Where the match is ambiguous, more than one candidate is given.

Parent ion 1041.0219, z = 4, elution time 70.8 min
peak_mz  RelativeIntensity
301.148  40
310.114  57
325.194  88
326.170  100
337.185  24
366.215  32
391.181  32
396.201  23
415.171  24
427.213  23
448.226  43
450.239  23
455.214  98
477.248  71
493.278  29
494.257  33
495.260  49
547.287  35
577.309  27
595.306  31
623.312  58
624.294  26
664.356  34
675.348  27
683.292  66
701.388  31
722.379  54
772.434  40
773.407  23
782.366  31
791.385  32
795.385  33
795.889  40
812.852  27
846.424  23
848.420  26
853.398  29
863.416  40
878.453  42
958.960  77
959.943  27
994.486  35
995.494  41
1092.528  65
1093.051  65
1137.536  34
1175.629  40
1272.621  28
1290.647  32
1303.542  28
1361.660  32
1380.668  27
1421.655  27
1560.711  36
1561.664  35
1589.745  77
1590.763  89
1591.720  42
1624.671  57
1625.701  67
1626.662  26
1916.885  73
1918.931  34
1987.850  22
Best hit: TAQFVQSTPVQPAPAPEVEPVAPTEPMADFQQASQNKPK
How sure: fairly high
Formula: C184H286N48O60S
Monoisotopic mass: 4160.0525 Da
Matched intensity: 41%
Cleavages seen: 14 of 38
Protein match: Cell division protein FtsA (ftsA, A0A0H2UR24)
Protein positions: 404-442
Protein's organism: Streptococcus pneumoniae
Observed mass: 4160.058 Da
Order taken from the database: T1-Q3, S7-T8, P9-E19, P20-V21, P23-E25, P26-M27, F30-Q32, S34-K39
Peak labels: 326.170 -> internal-PEV; 455.214 -> internal-PEVE; 1589.745 -> y14; 958.960 -> y17++; 1916.885 -> y17; 1092.528 -> y20++; 448.226 -> b4; 795.889 -> y14++ 13C; 1175.629 -> y10; 863.416 -> b8; 301.148 -> b3; 772.434 -> y7; 994.486 -> y18++; 547.287 -> b5; 494.257 -> internal-PAPEV; 795.385 -> y14++; 1361.660 -> y12; 1290.647 -> y11; 701.388 -> y6; 595.306 -> internal-PVAPTE; 493.278 -> internal-PVQPA; 1272.621 -> y11-H2O; 675.348 -> b6; 337.185 -> internal-PAPA

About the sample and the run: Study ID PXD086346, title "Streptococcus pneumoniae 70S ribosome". organism=Streptococcus pneumoniae TIGR4. The sample: strain: TIGR4; material: purified 70S ribosome; extract: in-gel trypsin digest, three gel slices. Digestion protease: trypsin. Recorded on Q Exactive HF.